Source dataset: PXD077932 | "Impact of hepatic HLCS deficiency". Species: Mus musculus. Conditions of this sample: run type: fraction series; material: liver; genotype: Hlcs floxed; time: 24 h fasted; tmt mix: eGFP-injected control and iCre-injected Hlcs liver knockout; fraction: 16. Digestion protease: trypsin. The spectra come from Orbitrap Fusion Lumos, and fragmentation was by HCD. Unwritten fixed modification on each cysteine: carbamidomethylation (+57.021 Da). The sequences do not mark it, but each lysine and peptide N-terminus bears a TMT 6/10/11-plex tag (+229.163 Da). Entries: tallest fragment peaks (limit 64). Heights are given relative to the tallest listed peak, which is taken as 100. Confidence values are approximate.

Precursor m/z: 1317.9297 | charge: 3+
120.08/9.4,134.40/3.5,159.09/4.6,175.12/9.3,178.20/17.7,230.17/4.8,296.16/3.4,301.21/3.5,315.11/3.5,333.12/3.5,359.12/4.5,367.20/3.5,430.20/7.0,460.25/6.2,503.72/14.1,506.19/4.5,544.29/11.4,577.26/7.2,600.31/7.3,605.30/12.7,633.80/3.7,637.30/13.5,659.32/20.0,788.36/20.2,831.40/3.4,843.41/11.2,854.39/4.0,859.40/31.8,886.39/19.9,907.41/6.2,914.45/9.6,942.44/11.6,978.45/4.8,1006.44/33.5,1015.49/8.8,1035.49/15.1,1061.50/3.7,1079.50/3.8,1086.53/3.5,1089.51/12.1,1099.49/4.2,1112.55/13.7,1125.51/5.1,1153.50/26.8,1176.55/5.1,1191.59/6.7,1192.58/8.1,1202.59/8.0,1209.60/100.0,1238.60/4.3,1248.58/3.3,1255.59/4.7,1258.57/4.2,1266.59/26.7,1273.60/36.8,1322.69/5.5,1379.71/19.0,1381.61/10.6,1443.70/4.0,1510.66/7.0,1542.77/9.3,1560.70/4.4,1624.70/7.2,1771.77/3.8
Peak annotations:
mz,ion
120.08,imm(F)
159.09,imm(W)
175.12,y1
230.17,tag ion
296.16,internal PPT
301.21,b1
315.11,internal CTA-H2O
333.12,internal CTA
359.12,internal DEN
367.20,internal PPTA
460.25,y4
506.19,internal DENF
544.29,b4
600.31,y6-CH4SO
605.30,y12-CH4SO++
637.30,y12++
659.32,b5
788.36,b6
831.40,a7
843.41,y8-CH4SO
859.40,b7
907.41,y8
914.45,y9-CH4SO
942.44,b8-CH4SO
978.45,y9
1006.44,b8
1015.49,y10-CH4SO
1079.50,y10
1089.51,b9-CH4SO
1112.55,y11-CH4SO
1125.51,a9
1153.50,b9
1176.55,y11
1202.59,b10-CH4SO
1209.60,y12-CH4SO
1238.60,a10
1248.58,b10-H2O
1255.59,y12-H2O
1266.59,b10
1273.60,y12
1322.69,y13-CH4SO
1379.71,y14-CH4SO
1381.61,b11
1443.70,y14
1510.66,b12
1542.77,y15-CH4SO
1560.70,b13-CH4SO
1624.70,b13
1771.77,b14
Suggested sequence: AAGDDEAM(+15.99)FIDENFCTALEYGLPPTAGWGM(+15.99)GIDR 0.98
Modifications: oxidation on M8 and oxidation on M30
Theoretical neutral mass: 3950.7640 Da
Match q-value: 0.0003
Neutral mass: 3950.767 Da